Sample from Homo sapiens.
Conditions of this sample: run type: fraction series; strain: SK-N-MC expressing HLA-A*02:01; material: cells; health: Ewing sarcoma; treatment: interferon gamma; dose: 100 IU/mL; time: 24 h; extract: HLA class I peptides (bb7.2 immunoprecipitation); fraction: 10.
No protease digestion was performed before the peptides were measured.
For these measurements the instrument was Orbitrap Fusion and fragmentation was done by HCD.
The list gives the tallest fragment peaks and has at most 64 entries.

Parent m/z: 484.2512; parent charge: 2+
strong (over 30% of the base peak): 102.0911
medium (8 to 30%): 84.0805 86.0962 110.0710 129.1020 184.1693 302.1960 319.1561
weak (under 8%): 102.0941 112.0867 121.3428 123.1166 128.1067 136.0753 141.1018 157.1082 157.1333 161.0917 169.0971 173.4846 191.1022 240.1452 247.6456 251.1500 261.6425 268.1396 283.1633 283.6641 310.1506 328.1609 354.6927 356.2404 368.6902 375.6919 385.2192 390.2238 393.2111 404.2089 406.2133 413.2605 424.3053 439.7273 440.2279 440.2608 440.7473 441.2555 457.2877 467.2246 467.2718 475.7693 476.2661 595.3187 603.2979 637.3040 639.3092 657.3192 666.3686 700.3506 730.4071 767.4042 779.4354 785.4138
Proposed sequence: RLDHDVAAA (confidence 99%)
Chemical formula: C40H66N14O14
Calculated mass: 966.4883 Da
Precursor mass error: -0.5 ppm
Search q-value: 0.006
Measured neutral mass: 966.488 Da
Order not fixed by the main ion series: R1-D3
Peak annotations: 86.0962: imm L/I, 110.0710: imm H, 112.0867: imm R-NH3, 161.0917: y2, 261.6425: b4^2, 310.1506: b5-H2O^2, 319.1561: b5^2, 368.6902: b6^2, 385.2192: b3, 404.2089: b7^2, 439.7273: b8^2, 440.2279: b8^2 M+1, 637.3040: b5